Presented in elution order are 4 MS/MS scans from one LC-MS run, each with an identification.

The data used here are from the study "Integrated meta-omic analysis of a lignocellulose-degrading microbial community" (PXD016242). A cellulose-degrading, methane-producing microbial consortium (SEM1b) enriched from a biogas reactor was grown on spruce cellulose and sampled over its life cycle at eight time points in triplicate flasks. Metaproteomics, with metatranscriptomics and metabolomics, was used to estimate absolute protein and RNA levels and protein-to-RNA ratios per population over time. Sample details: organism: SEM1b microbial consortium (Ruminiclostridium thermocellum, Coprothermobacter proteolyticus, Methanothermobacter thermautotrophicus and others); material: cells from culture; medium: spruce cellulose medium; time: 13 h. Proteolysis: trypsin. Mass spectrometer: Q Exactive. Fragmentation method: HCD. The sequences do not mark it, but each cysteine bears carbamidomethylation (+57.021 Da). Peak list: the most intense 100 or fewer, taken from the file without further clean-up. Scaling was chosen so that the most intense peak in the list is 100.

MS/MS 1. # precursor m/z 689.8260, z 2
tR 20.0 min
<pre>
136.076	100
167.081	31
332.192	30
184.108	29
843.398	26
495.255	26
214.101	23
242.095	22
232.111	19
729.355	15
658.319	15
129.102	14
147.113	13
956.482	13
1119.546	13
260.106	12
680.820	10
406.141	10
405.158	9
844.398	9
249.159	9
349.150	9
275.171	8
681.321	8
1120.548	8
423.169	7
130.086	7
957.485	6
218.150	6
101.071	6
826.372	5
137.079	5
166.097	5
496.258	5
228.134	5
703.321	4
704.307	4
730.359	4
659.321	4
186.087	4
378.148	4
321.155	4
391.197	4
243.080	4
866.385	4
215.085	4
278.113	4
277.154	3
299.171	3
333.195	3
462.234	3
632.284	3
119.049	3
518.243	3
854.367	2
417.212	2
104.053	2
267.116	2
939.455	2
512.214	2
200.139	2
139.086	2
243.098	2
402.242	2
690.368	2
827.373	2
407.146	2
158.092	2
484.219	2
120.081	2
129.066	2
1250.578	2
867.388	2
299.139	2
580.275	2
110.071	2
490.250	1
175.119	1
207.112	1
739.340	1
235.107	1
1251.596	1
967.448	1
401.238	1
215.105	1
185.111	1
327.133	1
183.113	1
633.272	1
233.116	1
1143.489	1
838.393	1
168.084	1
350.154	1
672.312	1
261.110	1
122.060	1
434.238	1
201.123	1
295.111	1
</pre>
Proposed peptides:
- QMYLNAYYGGAK | 0.99
Protein's organism: Acetivibrio thermocellus
Precursor neutral mass: 1377.637 Da
Ion assignments:
| m/z | ion |
|---|---|
| 147.113 | y1 +K |
| 218.150 | y2 +A |
| 275.171 | y3 +G |
| 332.192 | y4 +G |
| 495.255 | y5 +Y |
| 658.319 | y6 +Y |
| 729.355 | y7 +A |
| 843.398 | y8 +N |
| 956.482 | y9 +L |
| 1119.546 | y10 +Y |
| 1250.578 | y11 +M |
| 260.106 | b2 +QM |
| 423.169 | b3 +Y |
| 129.102 | y1-H2O |
| 130.086 | y1-NH3 |
| 200.139 | y2-H2O |
| 201.123 | y2-NH3 |
| 826.372 | y8-NH3 |
| 939.455 | y9-NH3 |
| 242.095 | b2-H2O |
| 243.080 | b2-NH3 |
| 405.158 | b3-H2O |
| 406.141 | b3-NH3 |
| 518.243 | b4-H2O |
| 632.284 | b5-H2O |
| 633.272 | b5-NH3 |
| 703.321 | b6-H2O |
| 704.307 | b6-NH3 |
| 866.385 | b7-H2O |
| 1143.489 | b10-H2O |
| 101.071 | a1 |
| 232.111 | a2 |
| 680.820 | precursor-H2O²⁺ |
| 129.066 | GA internal |
| 158.092 | NA-CO internal |
| 186.087 | NA internal |
| 207.112 | AY-CO internal |
| 228.134 | LN internal |
| 235.107 | AY internal |
| 249.159 | YL-CO internal |
| 267.116 | MY-CO internal |
| 277.154 | YL internal |
| 278.113 | YGG internal |
| 295.111 | MY internal |
| 299.139 | YY-CO internal |
| 299.171 | LNA internal |
| 327.133 | YY internal |
| 349.150 | NAY internal |
| 391.197 | YLN internal |
| 462.234 | YLNA internal |
| 512.214 | NAYY internal |
| 104.053 | Imm-M |
| 136.076 | Imm-Y |
| 137.079 | Imm-Y isotope |
| 233.116 | a2 isotope |
| 243.098 | b2-H2O isotope |
| 261.110 | b2 isotope |
| 333.195 | y4 isotope |
| 350.154 | NAY internal isotope |
| 407.146 | b3-NH3 isotope |
| 496.258 | y5 isotope |
| 659.321 | y6 isotope |
| 681.321 | precursor-H2O²⁺ isotope |
| 730.359 | y7 isotope |
| 827.373 | y8-NH3 isotope |
| 844.398 | y8 isotope |
| 867.388 | b7-H2O isotope |
| 957.485 | y9 isotope |
| 1120.548 | y10 isotope |

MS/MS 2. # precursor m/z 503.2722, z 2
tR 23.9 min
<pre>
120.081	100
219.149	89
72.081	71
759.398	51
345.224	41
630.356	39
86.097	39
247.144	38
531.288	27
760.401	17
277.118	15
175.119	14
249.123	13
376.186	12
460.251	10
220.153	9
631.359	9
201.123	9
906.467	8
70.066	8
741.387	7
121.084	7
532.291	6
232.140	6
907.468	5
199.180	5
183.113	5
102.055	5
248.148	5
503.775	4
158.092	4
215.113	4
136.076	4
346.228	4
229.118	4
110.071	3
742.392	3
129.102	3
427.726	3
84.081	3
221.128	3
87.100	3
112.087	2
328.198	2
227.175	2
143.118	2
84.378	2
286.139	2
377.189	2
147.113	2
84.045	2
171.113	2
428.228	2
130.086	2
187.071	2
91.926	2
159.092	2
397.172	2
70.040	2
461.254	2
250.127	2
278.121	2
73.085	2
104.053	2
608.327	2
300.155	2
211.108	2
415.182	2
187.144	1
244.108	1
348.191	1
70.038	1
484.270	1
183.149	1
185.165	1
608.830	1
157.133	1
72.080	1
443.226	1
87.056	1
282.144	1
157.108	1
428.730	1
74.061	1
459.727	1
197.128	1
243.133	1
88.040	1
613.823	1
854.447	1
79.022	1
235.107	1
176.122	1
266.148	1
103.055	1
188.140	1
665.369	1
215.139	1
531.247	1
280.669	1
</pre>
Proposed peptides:
- VFEVADLGR | 0.99
Protein's organism: Coprothermobacter proteolyticus
Precursor neutral mass: 1004.530 Da
Ion assignments:
| m/z | ion |
|---|---|
| 175.119 | y1 +R |
| 232.140 | y2 +G |
| 345.224 | y3 +L |
| 460.251 | y4 +D |
| 531.288 | y5 +A |
| 266.148 | y5²⁺ |
| 630.356 | y6 +V |
| 759.398 | y7 +E |
| 906.467 | y8 +F |
| 247.144 | b2 +VF |
| 376.186 | b3 +E |
| 157.108 | y1-H2O |
| 158.092 | y1-NH3 |
| 215.113 | y2-NH3 |
| 328.198 | y3-NH3 |
| 443.226 | y4-NH3 |
| 741.387 | y7-H2O |
| 219.149 | a2 |
| 348.191 | a3 |
| 143.118 | VA-CO internal |
| 171.113 | VA internal |
| 187.071 | AD internal |
| 201.123 | EV-CO internal |
| 211.108 | EV-H2O internal |
| 229.118 | EV internal |
| 249.123 | FE-CO internal |
| 277.118 | FE internal |
| 282.144 | EVA-H2O internal |
| 286.139 | VAD internal |
| 300.155 | EVA internal |
| 415.182 | EVAD internal |
| 72.081 | Imm-V |
| 84.045 | Imm-E-H2O |
| 86.097 | Imm-L/I |
| 88.040 | Imm-D |
| 102.055 | Imm-E |
| 112.087 | Imm-R-NH3 |
| 120.081 | Imm-F |
| 73.085 | Imm-V isotope |
| 87.100 | Imm-L/I isotope |
| 121.084 | Imm-F isotope |
| 176.122 | y1 isotope |
| 220.153 | a2 isotope |
| 248.148 | b2 isotope |
| 250.127 | FE-CO internal isotope |
| 278.121 | FE internal isotope |
| 346.228 | y3 isotope |
| 377.189 | b3 isotope |
| 461.254 | y4 isotope |
| 532.291 | y5 isotope |
| 631.359 | y6 isotope |
| 742.392 | y7-H2O isotope |
| 760.401 | y7 isotope |
| 907.468 | y8 isotope |

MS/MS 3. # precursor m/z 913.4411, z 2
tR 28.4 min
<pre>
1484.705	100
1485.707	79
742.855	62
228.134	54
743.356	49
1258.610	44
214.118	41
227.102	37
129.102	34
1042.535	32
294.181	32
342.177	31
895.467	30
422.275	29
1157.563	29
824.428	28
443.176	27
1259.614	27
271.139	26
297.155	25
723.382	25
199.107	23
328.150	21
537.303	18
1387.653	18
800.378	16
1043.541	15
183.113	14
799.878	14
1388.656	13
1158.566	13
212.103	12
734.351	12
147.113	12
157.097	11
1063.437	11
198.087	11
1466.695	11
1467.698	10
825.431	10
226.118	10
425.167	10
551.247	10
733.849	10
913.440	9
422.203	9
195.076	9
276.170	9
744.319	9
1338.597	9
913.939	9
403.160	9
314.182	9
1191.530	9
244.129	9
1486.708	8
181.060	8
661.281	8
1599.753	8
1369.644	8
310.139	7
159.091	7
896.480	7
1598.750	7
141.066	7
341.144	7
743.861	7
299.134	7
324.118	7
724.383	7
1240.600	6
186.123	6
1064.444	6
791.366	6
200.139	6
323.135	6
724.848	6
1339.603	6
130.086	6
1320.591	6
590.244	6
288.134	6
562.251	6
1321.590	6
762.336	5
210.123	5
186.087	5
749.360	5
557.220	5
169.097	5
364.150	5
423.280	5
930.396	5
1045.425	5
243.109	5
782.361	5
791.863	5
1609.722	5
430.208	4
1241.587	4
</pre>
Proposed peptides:
- AGVNPETDFATWDKFK | 0.99
Protein's organism: Acetivibrio thermocellus
Precursor neutral mass: 1824.868 Da
Ion assignments:
| m/z | ion |
|---|---|
| 147.113 | y1 +K |
| 294.181 | y2 +F |
| 422.275 | y3 +K |
| 537.303 | y4 +D |
| 723.382 | y5 +W |
| 824.428 | y6 +T |
| 895.467 | y7 +A |
| 1042.535 | y8 +F |
| 1157.563 | y9 +D |
| 1258.610 | y10 +T |
| 1387.653 | y11 +E |
| 1484.705 | y12 +P |
| 742.855 | y12²⁺ |
| 1598.750 | y13 +N |
| 799.878 | y13²⁺ |
| 228.134 | b3 +AGV |
| 342.177 | b4 +N |
| 129.102 | y1-H2O |
| 130.086 | y1-NH3 |
| 276.170 | y2-H2O |
| 1240.600 | y10-H2O |
| 1241.587 | y10-NH3 |
| 1369.644 | y11-H2O |
| 1466.695 | y12-H2O |
| 733.849 | y12-H2O²⁺ |
| 791.366 | y13-NH3²⁺ |
| 210.123 | b3-H2O |
| 422.203 | b5-NH3 |
| 551.247 | b6-NH3 |
| 200.139 | a3 |
| 314.182 | a4 |
| 913.440 | precursor²⁺ |
| 157.097 | GV internal |
| 186.123 | VN-CO internal |
| 199.107 | PE-CO internal |
| 212.103 | NP internal |
| 214.118 | VN internal |
| 227.102 | PE internal |
| 244.129 | DK internal |
| 271.139 | GVN internal |
| 288.134 | TW internal |
| 310.139 | PET-H2O internal |
| 323.135 | NPE-H2O internal |
| 328.150 | PET internal |
| 341.144 | NPE internal |
| 364.150 | TDF internal |
| 403.160 | TWD internal |
| 430.208 | WDK internal |
| 443.176 | PETD internal |
| 590.244 | PETDF internal |
| 661.281 | PETDFA internal |
| 159.091 | Imm-W |
| 423.280 | y3 isotope |
| 724.383 | y5 isotope |
| 734.351 | y12-H2O²⁺ isotope |
| 743.356 | y12²⁺ isotope |
| 743.861 | y12²⁺ 2nd isotope |
| 791.863 | y13-NH3²⁺ isotope |
| 800.378 | y13²⁺ isotope |
| 825.431 | y6 isotope |
| 913.939 | precursor²⁺ isotope |
| 1043.541 | y8 isotope |
| 1158.566 | y9 isotope |
| 1259.614 | y10 isotope |
| 1388.656 | y11 isotope |
| 1467.698 | y12-H2O isotope |
| 1485.707 | y12 isotope |
| 1486.708 | y12 2nd isotope |
| 1599.753 | y13 isotope |

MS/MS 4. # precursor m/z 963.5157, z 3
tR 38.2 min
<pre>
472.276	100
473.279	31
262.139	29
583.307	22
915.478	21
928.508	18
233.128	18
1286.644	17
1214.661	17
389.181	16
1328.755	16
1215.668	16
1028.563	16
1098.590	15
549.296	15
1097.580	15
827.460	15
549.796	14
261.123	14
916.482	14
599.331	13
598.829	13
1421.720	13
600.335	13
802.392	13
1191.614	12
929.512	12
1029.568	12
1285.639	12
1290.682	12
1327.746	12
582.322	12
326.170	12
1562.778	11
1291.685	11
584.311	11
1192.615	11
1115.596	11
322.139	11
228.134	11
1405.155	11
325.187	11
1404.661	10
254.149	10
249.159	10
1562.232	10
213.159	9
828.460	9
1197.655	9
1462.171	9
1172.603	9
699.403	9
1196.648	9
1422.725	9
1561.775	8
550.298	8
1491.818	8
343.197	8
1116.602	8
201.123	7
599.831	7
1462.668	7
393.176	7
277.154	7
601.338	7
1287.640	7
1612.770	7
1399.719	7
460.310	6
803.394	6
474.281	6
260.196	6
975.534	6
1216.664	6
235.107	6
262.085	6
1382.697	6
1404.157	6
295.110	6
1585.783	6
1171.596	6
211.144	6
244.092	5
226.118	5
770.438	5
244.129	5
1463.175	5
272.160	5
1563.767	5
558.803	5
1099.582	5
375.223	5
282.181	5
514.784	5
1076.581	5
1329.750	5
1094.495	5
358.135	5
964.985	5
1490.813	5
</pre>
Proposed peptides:
- KINEETSLISVIYINNETGAVQPIDK | 0.99
Protein's organism: Acetivibrio thermocellus
Precursor neutral mass: 2887.525 Da
Ion assignments:
| m/z | ion |
|---|---|
| 262.139 | y2 +DK |
| 375.223 | y3 +I |
| 472.276 | y4 +P |
| 699.403 | y6 +VQ |
| 770.438 | y7 +A |
| 827.460 | y8 +G |
| 928.508 | y9 +T |
| 1171.596 | y11 +NE |
| 1285.639 | y12 +N |
| 1561.775 | y14 +YI |
| 802.392 | b7 |
| 915.478 | b8 +L |
| 1028.563 | b9 +I |
| 514.784 | b9²⁺ |
| 1115.596 | b10 +S |
| 1214.661 | b11 +V |
| 1327.746 | b12 +I |
| 1490.813 | b13 +Y |
| 244.129 | y2-H2O |
| 582.322 | y5-H2O |
| 583.307 | y5-NH3 |
| 1097.580 | b10-H2O |
| 549.296 | b10-H2O²⁺ |
| 1196.648 | b11-H2O |
| 598.829 | b11-H2O²⁺ |
| 201.123 | SL internal |
| 211.144 | PI internal |
| 213.159 | VI internal |
| 226.118 | QP internal |
| 228.134 | IN internal |
| 244.092 | NE internal |
| 249.159 | IY-CO internal |
| 277.154 | IY internal |
| 325.187 | VQP internal |
| 326.170 | PID internal |
| 358.135 | NNE internal |
| 473.279 | y4 isotope |
| 474.281 | y4 2nd isotope |
| 549.796 | b10-H2O²⁺ isotope |
| 550.298 | b10-H2O²⁺ 2nd isotope |
| 584.311 | y5-NH3 isotope |
| 599.331 | b11-H2O²⁺ isotope |
| 599.831 | b11-H2O²⁺ 2nd isotope |
| 803.394 | b7 isotope |
| 828.460 | y8 isotope |
| 916.482 | b8 isotope |
| 929.512 | y9 isotope |
| 1029.568 | b9 isotope |
| 1098.590 | b10-H2O isotope |
| 1116.602 | b10 isotope |
| 1197.655 | b11-H2O isotope |
| 1215.668 | b11 isotope |
| 1216.664 | b11 2nd isotope |
| 1286.644 | y12 isotope |
| 1287.640 | y12 2nd isotope |
| 1328.755 | b12 isotope |
| 1329.750 | b12 2nd isotope |
| 1491.818 | b13 isotope |
| 1562.778 | y14 isotope |